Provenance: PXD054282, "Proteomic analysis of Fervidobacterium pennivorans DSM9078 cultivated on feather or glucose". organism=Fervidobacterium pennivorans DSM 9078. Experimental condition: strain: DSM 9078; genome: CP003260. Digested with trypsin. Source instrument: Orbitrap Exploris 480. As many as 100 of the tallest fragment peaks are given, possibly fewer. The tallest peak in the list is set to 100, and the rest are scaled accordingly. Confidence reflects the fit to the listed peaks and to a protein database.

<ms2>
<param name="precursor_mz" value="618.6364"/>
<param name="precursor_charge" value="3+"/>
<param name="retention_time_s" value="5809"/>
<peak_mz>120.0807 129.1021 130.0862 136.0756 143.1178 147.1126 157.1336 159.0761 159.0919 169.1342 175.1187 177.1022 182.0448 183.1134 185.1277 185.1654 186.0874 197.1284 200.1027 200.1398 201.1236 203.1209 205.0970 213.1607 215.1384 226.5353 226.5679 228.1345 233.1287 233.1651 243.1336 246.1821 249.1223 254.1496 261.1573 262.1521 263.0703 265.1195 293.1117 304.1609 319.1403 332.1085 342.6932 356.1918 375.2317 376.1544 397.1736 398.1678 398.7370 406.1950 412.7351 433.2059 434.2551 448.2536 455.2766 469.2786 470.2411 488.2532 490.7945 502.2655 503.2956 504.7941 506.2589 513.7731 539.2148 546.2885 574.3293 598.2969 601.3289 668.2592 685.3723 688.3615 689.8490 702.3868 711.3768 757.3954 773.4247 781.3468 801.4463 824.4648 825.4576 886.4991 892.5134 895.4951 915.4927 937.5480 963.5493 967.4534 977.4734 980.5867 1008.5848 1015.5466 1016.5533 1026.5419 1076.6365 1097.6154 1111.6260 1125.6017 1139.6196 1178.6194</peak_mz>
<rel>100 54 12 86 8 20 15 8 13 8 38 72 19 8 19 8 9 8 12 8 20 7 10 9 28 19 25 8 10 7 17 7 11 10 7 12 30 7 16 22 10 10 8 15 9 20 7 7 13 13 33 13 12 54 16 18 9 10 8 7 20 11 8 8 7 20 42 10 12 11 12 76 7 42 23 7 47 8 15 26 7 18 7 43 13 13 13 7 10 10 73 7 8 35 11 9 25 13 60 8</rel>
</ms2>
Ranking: {"DM[Oxidation]LYELSANLAALEER": "99%"}
Precursor mass error: -0.2 ppm; Explained intensity: 19%; Cleavages seen: 12 of 15; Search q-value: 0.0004; Organism: Fervidobacterium pennivorans; Order taken from the database: D1-M2, S7-A8
Peak annotations:
y1	175.1187
y2	304.1609
y3	433.2059
y4	546.2885
y6	688.3615
y7	801.4463
y8	915.4927
b2	263.0703
b3	376.1544
b4	539.2148
b5	668.2592
b6	781.3468
Y immonium	136.0756